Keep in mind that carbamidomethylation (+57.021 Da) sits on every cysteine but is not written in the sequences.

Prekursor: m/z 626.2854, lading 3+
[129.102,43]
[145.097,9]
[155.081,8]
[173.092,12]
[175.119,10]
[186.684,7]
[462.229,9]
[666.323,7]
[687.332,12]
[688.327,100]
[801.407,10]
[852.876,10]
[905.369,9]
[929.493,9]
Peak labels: 175.119 (y1 +R) | 462.229 (y4 +ATN(deam)) | 688.327 (y6 +PE) | 801.407 (y7 +I) | 929.493 (y8 +K) | 666.323 (y12(2+)) | 852.876 (y15(2+) +EDE) | 173.092 (b2 +AT) | 155.081 (b2-18) | 145.097 (a2)
Leading candidate: ATEDEGSEQ(deam)KIPEATN(deam)R
Probability: 0.80
Neutral mass: 1875.834 Da

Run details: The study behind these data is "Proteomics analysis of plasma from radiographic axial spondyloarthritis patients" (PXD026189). Sample from Homo sapiens. Sample details: material: depleted plasma; treatment: adalimumab; clinical group: axial spondyloarthritis, responder. Proteolysis: trypsin. Recorded on Q Exactive HF.